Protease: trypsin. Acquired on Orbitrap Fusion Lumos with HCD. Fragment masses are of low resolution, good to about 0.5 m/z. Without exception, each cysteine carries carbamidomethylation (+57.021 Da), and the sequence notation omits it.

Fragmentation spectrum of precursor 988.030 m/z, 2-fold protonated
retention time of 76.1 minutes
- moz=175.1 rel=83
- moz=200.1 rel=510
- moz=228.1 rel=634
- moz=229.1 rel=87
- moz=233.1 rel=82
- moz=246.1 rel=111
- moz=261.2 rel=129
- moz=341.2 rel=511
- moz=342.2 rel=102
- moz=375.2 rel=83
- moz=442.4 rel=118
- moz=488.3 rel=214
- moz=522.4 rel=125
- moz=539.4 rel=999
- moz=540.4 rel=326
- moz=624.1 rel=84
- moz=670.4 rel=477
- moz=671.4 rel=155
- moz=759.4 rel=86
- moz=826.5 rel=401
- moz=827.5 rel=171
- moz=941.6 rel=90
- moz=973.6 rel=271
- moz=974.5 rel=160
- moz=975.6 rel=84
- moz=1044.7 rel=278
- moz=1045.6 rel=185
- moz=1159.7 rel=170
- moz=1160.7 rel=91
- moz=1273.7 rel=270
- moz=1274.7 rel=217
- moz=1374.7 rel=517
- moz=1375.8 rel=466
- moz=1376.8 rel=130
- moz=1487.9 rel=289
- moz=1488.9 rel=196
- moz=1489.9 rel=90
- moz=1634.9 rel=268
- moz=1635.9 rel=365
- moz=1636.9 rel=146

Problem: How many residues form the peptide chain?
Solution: Length: 18 residues.

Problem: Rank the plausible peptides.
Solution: NIIFLTNDAFGVMPPVAR
Confidence in the match: firm

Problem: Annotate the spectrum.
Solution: 539.4 -> y5; 228.1 -> b2; 1374.7 -> y13; 341.2 -> b3; 200.1 -> a2; 670.4 -> y6; 1375.8 -> y13+i; 826.5 -> y8; 540.4 -> y5+i; 1487.9 -> y14; 1044.7 -> y10; 973.6 -> y9; 1273.7 -> y12; 1634.9 -> y15; 1274.7 -> y12+i; 488.3 -> b4; 1488.9 -> y14+i; 1045.6 -> y10+i; 827.5 -> y8+i; 1159.7 -> y11; 974.5 -> y9+i; 671.4 -> y6+i; 522.4 -> y5-NH3; 442.4 -> y4; 246.1 -> y2; 1160.7 -> y11+i; 175.1 -> y1

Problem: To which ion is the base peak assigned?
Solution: The annotation at m/z 539.4 is y5, which stands for the last 5 residues (PPVAR), charge 1+.

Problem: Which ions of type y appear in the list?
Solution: y1, y2, y4, y5, y6, y8, y9, y10, y11, y12, y13, y14 and y15.

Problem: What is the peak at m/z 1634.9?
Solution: You are looking at y15 at m/z 1634.9, which corresponds to the last 15 residues (FLTNDAFGVMPPVAR), charge 1+.

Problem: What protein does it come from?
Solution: Phosphoenolpyruvate carboxykinase (ATP), glycosomal (P13735), residues 329 to 346.